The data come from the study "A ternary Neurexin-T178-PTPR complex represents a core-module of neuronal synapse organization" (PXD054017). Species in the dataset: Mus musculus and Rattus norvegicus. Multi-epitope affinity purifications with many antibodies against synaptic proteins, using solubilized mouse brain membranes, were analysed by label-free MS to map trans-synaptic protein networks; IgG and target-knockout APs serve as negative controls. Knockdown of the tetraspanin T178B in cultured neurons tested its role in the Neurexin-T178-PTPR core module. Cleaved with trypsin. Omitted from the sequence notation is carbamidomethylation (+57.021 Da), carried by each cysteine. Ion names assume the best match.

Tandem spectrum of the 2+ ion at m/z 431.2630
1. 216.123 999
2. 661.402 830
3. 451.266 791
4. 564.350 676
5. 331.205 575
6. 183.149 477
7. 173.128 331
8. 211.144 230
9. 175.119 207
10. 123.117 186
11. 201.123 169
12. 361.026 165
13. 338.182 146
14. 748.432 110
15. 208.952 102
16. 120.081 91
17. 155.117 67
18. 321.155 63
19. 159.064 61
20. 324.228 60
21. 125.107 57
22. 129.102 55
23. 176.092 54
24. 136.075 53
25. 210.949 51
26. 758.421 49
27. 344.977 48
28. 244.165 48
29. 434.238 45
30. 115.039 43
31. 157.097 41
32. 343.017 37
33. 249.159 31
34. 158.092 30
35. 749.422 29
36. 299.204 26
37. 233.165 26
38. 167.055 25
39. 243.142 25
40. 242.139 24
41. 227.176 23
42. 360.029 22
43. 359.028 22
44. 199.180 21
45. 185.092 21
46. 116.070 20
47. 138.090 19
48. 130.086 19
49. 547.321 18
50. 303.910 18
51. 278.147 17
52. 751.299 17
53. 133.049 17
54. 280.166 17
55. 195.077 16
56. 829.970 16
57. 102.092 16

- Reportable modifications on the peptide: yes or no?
  None.

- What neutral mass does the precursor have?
  860.511 Da, i.e. (m/z − 1.00728) × 2.

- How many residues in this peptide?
  A total of 7 residues.

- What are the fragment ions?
  175.119  y_1+ +R
338.182  y_2+ +Y
451.266  y_3+ +L
564.350  y_4+ +L
661.402  y_5+ +P
331.205  y_5++
748.432  y_6+ +S
201.123  b_2+ +LS
158.092  y_1-NH3+
321.155  y_2-NH3+
434.238  y_3-NH3+
547.321  y_4-NH3+
280.166  b_3-H2O+
173.128  a_2+
157.097  internal SP-CO
183.149  internal PL-CO
185.092  internal SP
199.180  internal LL-CO
211.144  internal PL
227.176  internal LL
324.228  internal PLL
136.075  Y immonium

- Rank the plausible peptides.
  {"LSPLLYR": "99%"}

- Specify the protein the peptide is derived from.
  Immunoglobulin superfamily member 3 (Igsf3, Q6ZQA6, Mus musculus), residues 1058 to 1064 (shared; other genes: 1).

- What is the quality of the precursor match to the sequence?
  The theoretical value, m/z 431.2633, yields a relative error of -0.6 ppm.

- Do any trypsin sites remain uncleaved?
  None.